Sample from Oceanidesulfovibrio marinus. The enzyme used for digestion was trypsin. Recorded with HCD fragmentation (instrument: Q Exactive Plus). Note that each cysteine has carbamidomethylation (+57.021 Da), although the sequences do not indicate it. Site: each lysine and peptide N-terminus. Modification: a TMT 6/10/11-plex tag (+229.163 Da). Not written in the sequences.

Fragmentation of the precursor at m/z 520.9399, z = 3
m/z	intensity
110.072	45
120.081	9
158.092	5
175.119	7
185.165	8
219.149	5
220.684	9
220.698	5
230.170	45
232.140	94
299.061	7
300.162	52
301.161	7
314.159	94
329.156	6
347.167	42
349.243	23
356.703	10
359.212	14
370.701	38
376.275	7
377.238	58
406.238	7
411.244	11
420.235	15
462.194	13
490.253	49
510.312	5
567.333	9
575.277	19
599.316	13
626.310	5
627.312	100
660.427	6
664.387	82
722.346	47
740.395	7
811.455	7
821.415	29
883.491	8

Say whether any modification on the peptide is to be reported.
Yes, the peptide carries deamidation on N9.

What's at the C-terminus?
Residue: arginine (R).

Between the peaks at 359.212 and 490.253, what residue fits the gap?
The match is methionine (M): gap 131.041, residue mass 131.040.

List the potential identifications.
EMHIVFLDN[Deamidated]GR (99%)

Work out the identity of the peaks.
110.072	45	immonium H
120.081	9	immonium F
158.092	5	y1-NH3
175.119	7	y1
185.165	8	unassigned
219.149	5	unassigned
220.684	9	unassigned
220.698	5	unassigned
230.170	45	intact tag
232.140	94	y2
299.061	7	unassigned
300.162	52	unassigned
301.161	7	unassigned
314.159	94	b3++
329.156	6	y3-H2O
347.167	42	y3
349.243	23	unassigned
356.703	10	unassigned
359.212	14	b1
370.701	38	b4++
376.275	7	unassigned
377.238	58	unassigned
406.238	7	unassigned
411.244	11	unassigned
420.235	15	b5++
462.194	13	y4
490.253	49	b2
510.312	5	unassigned
567.333	9	unassigned
575.277	19	y5
599.316	13	a3
626.310	5	unassigned
627.312	100	b3
660.427	6	unassigned
664.387	82	unassigned
722.346	47	y6
740.395	7	b4
811.455	7	unassigned
821.415	29	y7
883.491	8	unassigned

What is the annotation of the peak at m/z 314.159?
At m/z 314.159: b3++, corresponding to the first 3 residues (EMH), charge 2+.